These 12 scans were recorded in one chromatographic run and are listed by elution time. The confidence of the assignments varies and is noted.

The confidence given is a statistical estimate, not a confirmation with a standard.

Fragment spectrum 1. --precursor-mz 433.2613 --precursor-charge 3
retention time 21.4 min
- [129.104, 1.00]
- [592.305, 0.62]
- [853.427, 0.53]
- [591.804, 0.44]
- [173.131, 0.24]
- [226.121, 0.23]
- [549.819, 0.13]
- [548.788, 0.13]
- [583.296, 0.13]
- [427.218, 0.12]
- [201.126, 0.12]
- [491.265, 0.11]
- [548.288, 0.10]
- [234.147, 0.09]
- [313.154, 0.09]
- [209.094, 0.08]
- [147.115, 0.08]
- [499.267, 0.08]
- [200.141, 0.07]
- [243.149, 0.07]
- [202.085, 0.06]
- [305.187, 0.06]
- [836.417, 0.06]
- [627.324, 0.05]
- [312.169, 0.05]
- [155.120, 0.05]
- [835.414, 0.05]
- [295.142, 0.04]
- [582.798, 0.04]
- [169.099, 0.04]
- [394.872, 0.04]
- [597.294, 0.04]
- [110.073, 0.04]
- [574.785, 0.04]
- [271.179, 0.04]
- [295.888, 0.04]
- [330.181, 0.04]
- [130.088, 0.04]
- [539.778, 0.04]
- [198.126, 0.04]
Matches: no peptide assigned
Measured neutral mass: 1296.762 Da

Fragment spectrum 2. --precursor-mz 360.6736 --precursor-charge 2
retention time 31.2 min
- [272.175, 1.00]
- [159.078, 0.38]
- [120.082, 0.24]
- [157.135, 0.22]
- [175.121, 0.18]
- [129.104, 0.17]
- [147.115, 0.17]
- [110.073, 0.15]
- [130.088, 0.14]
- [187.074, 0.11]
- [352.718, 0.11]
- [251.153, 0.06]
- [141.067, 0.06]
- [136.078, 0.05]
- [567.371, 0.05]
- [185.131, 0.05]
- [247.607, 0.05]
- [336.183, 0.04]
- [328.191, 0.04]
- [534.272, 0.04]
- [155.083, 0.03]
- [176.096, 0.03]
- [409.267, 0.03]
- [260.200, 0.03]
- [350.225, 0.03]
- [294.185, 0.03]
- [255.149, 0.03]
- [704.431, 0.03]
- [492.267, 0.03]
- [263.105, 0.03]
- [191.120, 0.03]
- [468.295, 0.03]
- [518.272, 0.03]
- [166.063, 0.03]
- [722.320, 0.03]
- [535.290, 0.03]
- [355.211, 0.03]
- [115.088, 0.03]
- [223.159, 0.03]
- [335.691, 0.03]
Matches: no peptide assigned
Measured neutral mass: 719.333 Da

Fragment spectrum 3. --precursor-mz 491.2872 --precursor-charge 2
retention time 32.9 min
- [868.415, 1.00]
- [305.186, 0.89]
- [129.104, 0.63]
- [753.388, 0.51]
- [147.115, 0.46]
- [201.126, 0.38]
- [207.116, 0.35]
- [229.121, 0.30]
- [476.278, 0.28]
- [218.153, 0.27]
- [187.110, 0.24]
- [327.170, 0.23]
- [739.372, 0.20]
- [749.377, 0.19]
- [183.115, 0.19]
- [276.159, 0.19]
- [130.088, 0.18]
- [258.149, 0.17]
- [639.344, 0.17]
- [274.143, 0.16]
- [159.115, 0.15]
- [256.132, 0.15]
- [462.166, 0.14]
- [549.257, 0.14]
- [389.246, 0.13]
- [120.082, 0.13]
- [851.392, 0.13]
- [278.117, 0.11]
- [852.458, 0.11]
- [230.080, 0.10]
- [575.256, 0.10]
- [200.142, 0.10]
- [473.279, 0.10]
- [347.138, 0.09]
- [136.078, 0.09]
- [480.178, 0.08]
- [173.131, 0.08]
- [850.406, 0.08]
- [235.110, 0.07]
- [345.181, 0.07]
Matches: unknown
Measured neutral mass: 980.560 Da

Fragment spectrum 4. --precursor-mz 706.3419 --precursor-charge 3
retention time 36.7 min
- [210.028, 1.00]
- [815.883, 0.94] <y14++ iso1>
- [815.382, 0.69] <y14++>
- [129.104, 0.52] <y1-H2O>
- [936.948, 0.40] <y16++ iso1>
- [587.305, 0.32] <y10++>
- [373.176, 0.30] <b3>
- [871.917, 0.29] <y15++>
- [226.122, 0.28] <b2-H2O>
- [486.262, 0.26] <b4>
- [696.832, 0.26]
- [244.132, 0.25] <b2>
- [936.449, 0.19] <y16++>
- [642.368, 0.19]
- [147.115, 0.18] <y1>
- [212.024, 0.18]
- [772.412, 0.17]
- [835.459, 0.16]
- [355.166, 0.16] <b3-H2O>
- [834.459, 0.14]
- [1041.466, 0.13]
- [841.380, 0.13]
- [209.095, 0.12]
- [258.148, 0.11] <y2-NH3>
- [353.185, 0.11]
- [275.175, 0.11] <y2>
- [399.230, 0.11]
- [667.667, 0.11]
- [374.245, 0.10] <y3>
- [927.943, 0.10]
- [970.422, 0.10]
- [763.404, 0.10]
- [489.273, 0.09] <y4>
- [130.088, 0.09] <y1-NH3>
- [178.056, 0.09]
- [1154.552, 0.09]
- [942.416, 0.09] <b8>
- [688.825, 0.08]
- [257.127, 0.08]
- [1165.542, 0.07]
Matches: {"DKELPEDDVRNAEDDVQK selected as M+2": "99%"}
PTMs: none | Calculated mass: 2113.9764 Da | Share of listed intensity explained: 61% | Measured neutral mass: 2116.004 Da (M+2 peak) | Order not fixed by the main ion series: D1-K2, P5-D8, V9-D14

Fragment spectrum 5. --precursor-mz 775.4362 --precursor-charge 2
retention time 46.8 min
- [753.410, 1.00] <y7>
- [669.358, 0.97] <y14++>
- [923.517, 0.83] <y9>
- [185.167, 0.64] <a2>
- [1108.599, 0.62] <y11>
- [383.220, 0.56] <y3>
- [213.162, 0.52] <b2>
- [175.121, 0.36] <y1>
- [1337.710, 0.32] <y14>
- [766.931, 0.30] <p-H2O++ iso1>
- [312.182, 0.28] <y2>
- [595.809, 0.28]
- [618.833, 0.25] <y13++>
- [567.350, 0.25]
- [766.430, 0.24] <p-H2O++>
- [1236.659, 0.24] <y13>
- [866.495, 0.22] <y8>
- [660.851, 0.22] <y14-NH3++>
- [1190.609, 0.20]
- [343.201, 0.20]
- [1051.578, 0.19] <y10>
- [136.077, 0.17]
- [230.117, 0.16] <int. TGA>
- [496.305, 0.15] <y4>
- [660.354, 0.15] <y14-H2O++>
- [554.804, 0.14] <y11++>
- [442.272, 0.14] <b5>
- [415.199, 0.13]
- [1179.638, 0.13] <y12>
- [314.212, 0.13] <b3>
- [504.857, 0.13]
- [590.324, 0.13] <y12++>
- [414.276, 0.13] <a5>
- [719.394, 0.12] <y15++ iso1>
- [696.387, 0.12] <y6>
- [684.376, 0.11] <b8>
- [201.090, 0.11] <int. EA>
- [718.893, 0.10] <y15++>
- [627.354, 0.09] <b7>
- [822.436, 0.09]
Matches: {"LVTGAGQGIGEAIAHR": "99%"}
PTMs: none | Calculated mass: 1548.8372 Da | Share of listed intensity explained: 87% | Measured neutral mass: 1548.858 Da | Order not fixed by the main ion series: E11-A12

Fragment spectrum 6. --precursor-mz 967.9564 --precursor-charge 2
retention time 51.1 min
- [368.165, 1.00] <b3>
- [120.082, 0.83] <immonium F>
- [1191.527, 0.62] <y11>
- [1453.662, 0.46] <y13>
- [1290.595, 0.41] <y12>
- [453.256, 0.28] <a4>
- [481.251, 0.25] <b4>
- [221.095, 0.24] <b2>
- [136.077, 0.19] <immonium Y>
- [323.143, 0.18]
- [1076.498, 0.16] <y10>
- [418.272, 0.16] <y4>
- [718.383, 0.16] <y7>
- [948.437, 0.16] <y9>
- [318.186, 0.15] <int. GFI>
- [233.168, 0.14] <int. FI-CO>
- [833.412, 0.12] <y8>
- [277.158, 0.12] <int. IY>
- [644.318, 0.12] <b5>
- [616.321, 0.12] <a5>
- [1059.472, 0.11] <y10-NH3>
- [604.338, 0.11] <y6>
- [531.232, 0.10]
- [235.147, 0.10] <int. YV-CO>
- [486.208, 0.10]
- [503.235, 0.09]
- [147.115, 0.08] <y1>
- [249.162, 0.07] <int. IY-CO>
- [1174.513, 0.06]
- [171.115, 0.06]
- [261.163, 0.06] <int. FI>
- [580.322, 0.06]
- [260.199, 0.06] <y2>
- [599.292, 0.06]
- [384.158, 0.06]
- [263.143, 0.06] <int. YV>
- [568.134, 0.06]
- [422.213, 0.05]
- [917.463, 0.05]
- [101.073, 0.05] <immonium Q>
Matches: {"YGFIYVDQDDNGEGTLK selected as M+1": "99%"}
PTMs: none | Calculated mass: 1932.8741 Da | Share of listed intensity explained: 87% | Measured neutral mass: 1933.898 Da (M+1 peak) | Order not fixed by the main ion series: Y1-G2, G12-E13, G14-T15

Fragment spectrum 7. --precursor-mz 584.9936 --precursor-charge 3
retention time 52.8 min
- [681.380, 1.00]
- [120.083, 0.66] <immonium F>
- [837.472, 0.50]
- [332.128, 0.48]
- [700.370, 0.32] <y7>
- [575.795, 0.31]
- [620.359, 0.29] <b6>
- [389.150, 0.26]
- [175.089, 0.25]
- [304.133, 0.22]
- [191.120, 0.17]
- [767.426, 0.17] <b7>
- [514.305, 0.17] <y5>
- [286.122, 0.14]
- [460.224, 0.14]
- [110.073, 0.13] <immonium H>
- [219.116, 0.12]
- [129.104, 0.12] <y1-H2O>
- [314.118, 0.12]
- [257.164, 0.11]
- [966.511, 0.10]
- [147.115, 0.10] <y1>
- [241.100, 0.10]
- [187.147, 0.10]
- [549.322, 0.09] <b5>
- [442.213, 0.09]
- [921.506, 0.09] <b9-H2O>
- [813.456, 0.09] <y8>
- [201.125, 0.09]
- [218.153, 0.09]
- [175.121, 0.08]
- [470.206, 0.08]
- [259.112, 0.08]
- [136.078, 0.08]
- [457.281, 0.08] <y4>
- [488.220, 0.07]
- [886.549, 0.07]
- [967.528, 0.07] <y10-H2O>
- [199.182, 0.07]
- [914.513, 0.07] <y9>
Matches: {"HQGLLAFATIDAGPNVK selected as M+1": "99%"}
PTMs: none | Calculated mass: 1750.9366 Da | Share of listed intensity explained: 33% | Measured neutral mass: 1751.959 Da (M+1 peak) | Order not fixed by the main ion series: H1-L5, D11-A12, P14-V16

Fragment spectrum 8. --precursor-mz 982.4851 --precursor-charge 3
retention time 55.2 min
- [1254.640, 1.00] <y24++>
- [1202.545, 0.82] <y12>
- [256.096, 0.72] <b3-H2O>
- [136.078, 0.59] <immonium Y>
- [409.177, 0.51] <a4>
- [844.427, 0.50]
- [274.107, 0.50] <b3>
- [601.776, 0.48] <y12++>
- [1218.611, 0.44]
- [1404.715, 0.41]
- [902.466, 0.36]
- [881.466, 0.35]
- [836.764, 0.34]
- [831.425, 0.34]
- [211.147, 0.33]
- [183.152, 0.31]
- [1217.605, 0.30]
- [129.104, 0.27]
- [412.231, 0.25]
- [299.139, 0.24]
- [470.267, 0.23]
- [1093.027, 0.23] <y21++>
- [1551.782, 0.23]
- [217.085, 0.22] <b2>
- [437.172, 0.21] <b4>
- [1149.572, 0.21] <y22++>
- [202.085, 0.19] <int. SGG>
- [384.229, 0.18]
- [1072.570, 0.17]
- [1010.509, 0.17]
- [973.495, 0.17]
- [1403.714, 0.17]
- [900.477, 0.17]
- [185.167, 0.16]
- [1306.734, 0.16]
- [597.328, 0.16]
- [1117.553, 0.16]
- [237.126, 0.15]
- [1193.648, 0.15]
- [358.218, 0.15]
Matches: {"DTGYPIIFDATHAVQIPSGYGNHSGGNR selected as M+1": "60%"}
Measured neutral mass: 2944.433 Da (M+1 peak)

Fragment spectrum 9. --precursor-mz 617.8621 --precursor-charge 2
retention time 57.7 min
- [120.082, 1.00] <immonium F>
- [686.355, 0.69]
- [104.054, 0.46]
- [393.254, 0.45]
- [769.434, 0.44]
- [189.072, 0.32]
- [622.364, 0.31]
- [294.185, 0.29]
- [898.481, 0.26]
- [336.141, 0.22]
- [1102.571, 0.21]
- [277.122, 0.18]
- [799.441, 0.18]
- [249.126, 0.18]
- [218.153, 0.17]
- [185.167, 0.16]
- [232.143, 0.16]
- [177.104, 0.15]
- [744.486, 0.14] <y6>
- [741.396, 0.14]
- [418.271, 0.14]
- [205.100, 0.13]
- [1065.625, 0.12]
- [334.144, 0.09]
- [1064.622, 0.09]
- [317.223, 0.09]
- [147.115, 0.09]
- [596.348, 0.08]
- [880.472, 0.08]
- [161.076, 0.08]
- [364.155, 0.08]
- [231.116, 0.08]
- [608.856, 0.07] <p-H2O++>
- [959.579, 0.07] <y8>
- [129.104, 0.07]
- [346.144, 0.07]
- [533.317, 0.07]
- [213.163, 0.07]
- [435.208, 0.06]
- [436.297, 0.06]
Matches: {"QFNTPFIVLR": "35%"}
Measured neutral mass: 1233.710 Da

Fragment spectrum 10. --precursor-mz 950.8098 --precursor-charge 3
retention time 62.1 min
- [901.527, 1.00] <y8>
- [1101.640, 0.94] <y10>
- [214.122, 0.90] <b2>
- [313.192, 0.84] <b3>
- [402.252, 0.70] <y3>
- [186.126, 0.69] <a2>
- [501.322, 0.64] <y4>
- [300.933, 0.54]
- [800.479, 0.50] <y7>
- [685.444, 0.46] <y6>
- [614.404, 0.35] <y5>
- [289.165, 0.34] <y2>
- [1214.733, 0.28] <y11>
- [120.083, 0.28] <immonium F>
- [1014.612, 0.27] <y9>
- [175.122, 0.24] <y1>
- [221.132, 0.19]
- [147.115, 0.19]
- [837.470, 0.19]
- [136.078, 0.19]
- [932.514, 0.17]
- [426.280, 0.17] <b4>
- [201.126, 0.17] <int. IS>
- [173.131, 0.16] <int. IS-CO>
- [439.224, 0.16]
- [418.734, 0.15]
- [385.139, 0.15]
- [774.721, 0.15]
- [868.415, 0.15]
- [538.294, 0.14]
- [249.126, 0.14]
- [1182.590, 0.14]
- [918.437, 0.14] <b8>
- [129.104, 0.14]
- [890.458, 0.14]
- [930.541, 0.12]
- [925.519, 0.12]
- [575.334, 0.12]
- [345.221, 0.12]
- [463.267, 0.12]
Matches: {"NVVLDDDFENEDTEISLTDALVINR selected as M+1": "95%"}
PTMs: none | Calculated mass: 2848.3614 Da | Share of listed intensity explained: 72% | Measured neutral mass: 2849.408 Da (M+1 peak) | Order not fixed by the main ion series: N1-V2, D5-F8, E9-E14

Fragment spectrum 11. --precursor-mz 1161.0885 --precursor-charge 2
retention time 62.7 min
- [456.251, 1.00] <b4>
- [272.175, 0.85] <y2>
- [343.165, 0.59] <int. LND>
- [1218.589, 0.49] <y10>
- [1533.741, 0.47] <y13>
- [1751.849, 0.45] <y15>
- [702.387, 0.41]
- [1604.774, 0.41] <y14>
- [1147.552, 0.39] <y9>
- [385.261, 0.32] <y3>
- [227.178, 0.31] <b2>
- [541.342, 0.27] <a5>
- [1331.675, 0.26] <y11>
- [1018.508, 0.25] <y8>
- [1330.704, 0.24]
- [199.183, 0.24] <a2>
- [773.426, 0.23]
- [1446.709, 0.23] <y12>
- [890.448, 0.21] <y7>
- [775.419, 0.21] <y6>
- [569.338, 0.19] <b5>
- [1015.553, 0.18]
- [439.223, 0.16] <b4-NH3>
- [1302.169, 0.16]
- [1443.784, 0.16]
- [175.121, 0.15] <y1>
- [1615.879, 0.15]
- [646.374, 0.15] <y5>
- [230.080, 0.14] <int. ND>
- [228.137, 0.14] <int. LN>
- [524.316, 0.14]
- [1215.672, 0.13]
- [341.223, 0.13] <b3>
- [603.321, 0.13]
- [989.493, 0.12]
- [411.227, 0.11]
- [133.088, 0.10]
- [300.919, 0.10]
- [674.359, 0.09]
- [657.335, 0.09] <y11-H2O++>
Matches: {"LLNDIFASDLAEQDENFLPR selected as M+1": "99%"}
PTMs: none | Calculated mass: 2319.1383 Da | Share of listed intensity explained: 77% | Measured neutral mass: 2320.162 Da (M+1 peak) | Order not fixed by the main ion series: N16-F17

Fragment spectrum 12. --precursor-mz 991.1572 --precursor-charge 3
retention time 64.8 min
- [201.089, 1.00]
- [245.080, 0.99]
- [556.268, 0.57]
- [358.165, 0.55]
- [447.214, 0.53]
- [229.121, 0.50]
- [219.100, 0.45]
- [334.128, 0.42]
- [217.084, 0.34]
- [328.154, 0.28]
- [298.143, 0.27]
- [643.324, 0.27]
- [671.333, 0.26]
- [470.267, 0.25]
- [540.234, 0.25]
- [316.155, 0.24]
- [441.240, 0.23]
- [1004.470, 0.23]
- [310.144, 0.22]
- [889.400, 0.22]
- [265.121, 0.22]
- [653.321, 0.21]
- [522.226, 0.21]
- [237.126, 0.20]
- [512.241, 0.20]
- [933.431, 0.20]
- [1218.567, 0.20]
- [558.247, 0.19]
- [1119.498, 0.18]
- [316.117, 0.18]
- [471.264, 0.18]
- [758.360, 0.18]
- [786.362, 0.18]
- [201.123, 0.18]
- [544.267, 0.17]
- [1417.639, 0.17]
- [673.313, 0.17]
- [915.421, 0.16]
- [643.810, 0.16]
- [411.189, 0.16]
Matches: no peptide assigned
Measured neutral mass: 2970.450 Da

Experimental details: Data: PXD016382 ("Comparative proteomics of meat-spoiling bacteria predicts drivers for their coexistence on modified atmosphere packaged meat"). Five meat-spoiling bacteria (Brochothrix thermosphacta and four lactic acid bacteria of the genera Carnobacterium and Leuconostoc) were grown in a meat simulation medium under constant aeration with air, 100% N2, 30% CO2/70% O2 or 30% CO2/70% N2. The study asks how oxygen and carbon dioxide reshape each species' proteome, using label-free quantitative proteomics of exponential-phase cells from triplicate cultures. Digestion: trypsin. Mass spectrometer: Q Exactive HF-X. Fragmentation method: HCD.